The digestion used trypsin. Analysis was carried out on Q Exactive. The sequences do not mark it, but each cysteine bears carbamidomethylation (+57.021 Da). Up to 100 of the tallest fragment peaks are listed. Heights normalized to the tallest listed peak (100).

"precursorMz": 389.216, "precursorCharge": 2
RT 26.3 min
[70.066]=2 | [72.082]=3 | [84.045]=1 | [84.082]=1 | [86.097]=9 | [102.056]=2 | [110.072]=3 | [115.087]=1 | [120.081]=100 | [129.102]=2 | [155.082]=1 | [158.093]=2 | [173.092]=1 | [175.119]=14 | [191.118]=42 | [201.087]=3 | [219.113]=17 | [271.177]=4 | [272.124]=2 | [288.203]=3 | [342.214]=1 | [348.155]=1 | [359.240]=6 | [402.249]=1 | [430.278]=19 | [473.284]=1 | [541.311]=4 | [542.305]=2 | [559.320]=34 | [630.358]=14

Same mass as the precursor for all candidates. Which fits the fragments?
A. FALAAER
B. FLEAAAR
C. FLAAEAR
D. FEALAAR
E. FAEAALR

E - FAEAALR. Counting the matched b and y ions gives 4 for A, 2 for B, 2 for C, 4 for D and 8 for E.

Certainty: 99%
Assigned peaks: 84.045 is E-H2O immonium, 86.097 is L/I immonium, 102.056 is E immonium, 120.081 is F immonium, 158.093 is y1-NH3+, 173.092 is AE-CO internal, 175.119 is y1+, 191.118 is a2+, 201.087 is AE internal, 219.113 is b2+, 271.177 is y2-NH3+, 272.124 is AEA internal, 288.203 is y2+, 342.214 is y3-NH3+, 348.155 is b3+, 359.240 is y3+, 430.278 is y4+, 541.311 is y5-H2O+, 559.320 is y5+, 630.358 is y6+